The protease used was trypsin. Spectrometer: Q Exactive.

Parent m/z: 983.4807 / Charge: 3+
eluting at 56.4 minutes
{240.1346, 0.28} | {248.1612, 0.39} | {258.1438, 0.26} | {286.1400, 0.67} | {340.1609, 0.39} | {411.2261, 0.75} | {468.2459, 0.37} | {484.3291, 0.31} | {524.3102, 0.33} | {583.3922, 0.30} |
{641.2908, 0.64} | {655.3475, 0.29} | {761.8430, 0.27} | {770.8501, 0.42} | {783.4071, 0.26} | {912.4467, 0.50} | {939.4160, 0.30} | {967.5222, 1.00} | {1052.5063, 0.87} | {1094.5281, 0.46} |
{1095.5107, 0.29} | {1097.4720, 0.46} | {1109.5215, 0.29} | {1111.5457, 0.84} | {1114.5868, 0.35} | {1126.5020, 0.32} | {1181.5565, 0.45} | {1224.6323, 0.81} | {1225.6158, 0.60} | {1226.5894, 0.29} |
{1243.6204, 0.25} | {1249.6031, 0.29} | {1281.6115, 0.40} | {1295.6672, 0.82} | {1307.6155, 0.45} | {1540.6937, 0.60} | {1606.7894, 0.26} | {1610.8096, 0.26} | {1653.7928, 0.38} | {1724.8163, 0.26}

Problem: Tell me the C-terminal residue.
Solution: K = lysine.

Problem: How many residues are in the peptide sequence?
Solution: 28 residues long.

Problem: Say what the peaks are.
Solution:
m/z 248.1612: y2+ +TK
m/z 411.2261: y3+ +Y
m/z 524.3102: y4+ +L
m/z 655.3475: y5+ +M
m/z 783.4071: y6+ +Q
m/z 912.4467: y7+ +E
m/z 1111.5457: y9+ +QA
m/z 1224.6323: y10+ +I
m/z 1295.6672: y11+ +A
m/z 1610.8096: y14+ +SDI
m/z 641.2908: b5+
m/z 939.4160: b9+
m/z 1052.5063: b10+ +I
m/z 1109.5215: b11+ +G
m/z 1540.6937: b16+
m/z 770.8501: b16++
m/z 1653.7928: b17+ +I
m/z 1724.8163: b18+ +A
m/z 1094.5281: y9-NH3+
m/z 761.8430: b16-H2O++

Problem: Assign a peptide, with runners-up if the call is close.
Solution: IMMHQPSGGIGGTASDIAIQAEQMLYTK
Confidence: 99%

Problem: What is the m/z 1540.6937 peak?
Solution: That's b16+ at m/z 1540.6937, in other words the first 16 residues (IMMHQPSGGIGGTASD), charge 1+.